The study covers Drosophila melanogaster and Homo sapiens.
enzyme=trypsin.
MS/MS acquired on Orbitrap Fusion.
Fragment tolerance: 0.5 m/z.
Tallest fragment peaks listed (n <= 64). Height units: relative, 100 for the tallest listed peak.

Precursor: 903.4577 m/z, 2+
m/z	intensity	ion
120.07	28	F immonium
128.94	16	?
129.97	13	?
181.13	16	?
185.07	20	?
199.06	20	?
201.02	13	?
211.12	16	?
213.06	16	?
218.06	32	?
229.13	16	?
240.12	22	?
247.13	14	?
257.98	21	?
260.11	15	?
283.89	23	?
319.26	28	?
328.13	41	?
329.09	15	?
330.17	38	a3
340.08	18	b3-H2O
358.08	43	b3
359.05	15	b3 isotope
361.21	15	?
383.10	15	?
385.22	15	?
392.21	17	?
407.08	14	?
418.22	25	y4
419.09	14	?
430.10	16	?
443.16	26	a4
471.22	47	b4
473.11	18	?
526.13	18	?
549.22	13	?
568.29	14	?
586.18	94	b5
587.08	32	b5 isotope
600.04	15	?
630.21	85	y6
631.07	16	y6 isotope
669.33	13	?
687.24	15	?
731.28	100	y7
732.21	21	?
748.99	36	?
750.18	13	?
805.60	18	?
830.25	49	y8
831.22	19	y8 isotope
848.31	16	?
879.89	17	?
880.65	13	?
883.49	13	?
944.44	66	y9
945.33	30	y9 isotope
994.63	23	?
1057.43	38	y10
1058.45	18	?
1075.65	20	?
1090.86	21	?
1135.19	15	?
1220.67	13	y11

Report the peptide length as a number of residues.
16 residues.

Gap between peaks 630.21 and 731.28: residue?
The gap amounts to 101.07; the matching residue is threonine (T) at residue mass 101.05.

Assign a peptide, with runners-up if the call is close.
(-17.03)-QFVIDYLNVTPDVSGR
Conf.: 99%
Competing matches: n/a

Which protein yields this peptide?
Retinoblastoma family protein (Rbf, Q24472, Drosophila melanogaster), residues 706 to 721.